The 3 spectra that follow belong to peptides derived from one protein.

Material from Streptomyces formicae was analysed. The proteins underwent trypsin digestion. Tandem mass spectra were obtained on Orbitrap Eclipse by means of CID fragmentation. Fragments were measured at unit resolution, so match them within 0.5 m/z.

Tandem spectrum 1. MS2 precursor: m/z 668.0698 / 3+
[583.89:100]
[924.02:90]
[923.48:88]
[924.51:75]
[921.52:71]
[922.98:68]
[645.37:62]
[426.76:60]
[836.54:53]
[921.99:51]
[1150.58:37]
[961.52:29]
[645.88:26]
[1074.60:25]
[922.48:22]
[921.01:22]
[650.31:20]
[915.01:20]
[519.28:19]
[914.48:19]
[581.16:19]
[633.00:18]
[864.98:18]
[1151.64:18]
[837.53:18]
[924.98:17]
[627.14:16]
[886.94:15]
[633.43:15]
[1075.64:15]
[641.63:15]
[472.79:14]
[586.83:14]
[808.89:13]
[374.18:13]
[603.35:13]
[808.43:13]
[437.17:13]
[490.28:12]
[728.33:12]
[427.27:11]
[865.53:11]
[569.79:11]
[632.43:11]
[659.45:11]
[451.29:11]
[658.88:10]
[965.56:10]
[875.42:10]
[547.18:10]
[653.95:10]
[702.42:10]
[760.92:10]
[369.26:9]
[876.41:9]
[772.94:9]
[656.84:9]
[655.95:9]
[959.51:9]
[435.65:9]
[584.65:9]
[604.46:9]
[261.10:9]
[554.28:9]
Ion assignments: {"b5^2": 583.89, "b2^2": 426.76, "y8": 836.54, "y11": 1150.58, "b12^2": 915.01, "b4^2": 519.28, "b11^2": 864.98, "y11 isotope": 1151.64, "y8 isotope": 837.53, "y12^2": 633.43, "b10^2": 808.43, "b6^2": 632.43, "y9": 965.56, "y10^2": 547.18, "y3-H2O or b1^2": 369.26, "b9^2": 772.94}
Peptide candidates:
- [+304.2071]-K[+304.2071]DGQEPAPIALVR (99%)

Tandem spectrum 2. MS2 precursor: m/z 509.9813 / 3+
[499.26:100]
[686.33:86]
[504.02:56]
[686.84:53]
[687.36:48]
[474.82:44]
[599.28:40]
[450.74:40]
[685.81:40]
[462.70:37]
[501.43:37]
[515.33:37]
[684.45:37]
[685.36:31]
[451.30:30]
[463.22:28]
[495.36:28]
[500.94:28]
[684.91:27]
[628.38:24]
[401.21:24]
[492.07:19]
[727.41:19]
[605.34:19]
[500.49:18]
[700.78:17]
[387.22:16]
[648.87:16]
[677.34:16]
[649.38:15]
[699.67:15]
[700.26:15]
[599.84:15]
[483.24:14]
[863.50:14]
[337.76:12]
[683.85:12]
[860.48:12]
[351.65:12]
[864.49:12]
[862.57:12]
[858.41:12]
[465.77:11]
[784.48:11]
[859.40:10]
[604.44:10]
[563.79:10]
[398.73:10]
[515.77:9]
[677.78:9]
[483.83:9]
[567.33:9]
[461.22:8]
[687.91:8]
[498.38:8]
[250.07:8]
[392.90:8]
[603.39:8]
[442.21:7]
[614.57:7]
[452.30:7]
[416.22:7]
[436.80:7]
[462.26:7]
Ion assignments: {"y5": 499.26, "p-H2O^3": 504.02, "b9^2": 599.28, "b6^2": 450.74, "b7^2": 515.33, "b4-H2O": 684.45, "y6": 628.38, "y7": 727.41, "b10^2": 648.87, "b11^2": 677.34, "b5-NH3": 784.48, "b8^2": 563.79, "b1": 461.22, "y5^2": 250.07}
Peptide candidates:
- [+304.2071]-RGALVVEPAVGR (99%)

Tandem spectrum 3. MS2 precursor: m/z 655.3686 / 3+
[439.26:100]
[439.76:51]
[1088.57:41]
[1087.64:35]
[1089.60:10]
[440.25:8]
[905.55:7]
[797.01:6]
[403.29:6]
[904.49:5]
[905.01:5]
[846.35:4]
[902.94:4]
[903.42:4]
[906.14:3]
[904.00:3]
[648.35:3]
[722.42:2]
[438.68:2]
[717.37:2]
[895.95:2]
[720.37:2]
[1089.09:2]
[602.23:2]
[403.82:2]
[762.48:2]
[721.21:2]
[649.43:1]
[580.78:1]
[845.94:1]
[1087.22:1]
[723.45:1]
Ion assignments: {"b5^2": 439.26, "y9": 1087.64, "b12^2": 846.35, "b3-NH3": 648.35}
Peptide candidates:
- [+304.2071]-GRFPDPVELFEVVR (99%)

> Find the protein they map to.
Coenzyme A biosynthesis bifunctional protein CoaBC (coaBC, A0A291Q443).

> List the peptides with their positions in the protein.
RGALVVEPAVGR (141-152), GRFPDPVELFEVVR (161-174), KDGQEPAPIALVR (293-305).

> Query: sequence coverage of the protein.
39 of 401 residues; coverage 10%.